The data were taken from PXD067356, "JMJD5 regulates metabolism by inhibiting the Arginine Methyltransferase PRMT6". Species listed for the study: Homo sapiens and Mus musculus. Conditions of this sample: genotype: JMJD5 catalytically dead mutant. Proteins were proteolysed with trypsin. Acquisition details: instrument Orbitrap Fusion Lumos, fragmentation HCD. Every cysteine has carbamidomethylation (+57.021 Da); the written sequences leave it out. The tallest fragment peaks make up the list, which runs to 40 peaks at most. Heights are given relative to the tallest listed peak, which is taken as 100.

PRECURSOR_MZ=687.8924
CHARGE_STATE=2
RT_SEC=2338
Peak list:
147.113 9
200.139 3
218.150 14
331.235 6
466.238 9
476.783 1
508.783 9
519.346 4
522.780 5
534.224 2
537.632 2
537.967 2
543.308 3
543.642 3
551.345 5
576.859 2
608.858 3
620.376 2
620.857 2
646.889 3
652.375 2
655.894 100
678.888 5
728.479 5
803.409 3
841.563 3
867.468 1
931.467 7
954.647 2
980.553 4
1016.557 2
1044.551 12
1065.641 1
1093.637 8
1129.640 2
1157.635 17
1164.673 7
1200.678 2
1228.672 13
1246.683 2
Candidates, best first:
#1 ASDM(+15.99)LIRQLLAK [99%]
PTMs: oxidation on M4
Chemical formula: C59H107N17O18S
Matched intensity: 90%
Observed mass: 1373.770 Da
Peak labels: 147.113 -> y(1)+, 200.139 -> y(2)-H2O+, 218.150 -> y(2)+, 331.235 -> y(3)+, 466.238 -> b(8)++, 519.346 -> y(9)-CH4SO++, 522.780 -> b(9)++, 534.224 -> b(5)+, 551.345 -> y(9)++, 576.859 -> y(10)-CH4SO++, 608.858 -> y(10)++, 620.376 -> y(11)-CH4SO++, 652.375 -> y(11)++, 655.894 -> precursor-CH4SO++, 678.888 -> precursor-H2O++, 728.479 -> y(6)+, 803.409 -> b(7)+, 841.563 -> y(7)+, 867.468 -> b(8)-CH4SO+, 931.467 -> b(8)+, 954.647 -> y(8)+, 980.553 -> b(9)-CH4SO+, 1016.557 -> a(9)+, 1044.551 -> b(9)+, 1093.637 -> b(10)-CH4SO+, 1129.640 -> a(10)+, 1157.635 -> b(10)+, 1164.673 -> b(11)-CH4SO+, 1200.678 -> a(11)+, 1228.672 -> b(11)+